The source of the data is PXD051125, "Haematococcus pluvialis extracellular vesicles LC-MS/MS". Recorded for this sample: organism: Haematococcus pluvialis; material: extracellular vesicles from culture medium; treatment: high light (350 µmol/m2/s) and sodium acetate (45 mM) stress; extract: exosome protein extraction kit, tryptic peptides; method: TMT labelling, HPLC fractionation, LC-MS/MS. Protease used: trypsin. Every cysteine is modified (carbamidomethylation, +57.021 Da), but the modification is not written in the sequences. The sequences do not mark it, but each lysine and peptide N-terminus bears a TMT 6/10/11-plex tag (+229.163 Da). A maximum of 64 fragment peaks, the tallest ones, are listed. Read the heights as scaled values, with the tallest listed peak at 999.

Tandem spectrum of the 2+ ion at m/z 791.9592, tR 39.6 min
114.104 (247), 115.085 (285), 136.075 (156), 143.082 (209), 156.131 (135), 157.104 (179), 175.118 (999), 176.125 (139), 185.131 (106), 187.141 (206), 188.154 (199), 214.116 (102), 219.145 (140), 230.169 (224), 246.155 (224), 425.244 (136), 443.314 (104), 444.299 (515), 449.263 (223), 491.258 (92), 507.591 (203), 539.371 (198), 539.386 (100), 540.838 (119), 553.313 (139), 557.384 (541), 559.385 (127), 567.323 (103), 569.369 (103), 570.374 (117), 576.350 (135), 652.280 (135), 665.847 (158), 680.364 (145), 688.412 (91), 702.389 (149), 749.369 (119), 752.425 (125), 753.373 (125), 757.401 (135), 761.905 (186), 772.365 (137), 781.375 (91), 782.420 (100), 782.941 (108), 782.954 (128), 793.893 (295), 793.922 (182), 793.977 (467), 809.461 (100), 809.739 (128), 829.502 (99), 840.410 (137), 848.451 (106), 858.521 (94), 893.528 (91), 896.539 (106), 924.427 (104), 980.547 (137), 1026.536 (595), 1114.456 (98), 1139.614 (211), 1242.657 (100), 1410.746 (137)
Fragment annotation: 175.118 y1, 230.169 tag ion, 246.155 y2, 444.299 b2, 539.371 b3-H2O, 557.384 b3, 782.954 parent-H2O++, 896.539 b6, 1026.536 y10, 1139.614 y11
Candidate peptides:
1. LTIPQNLAAADAR (90%)
Mods: only the fixed ones; Formula: C66[13C]4H120N19[15N]O21; Error: -0.2 ppm; Order not shown by the fragments: L1-T2, P4-N6, L7-D11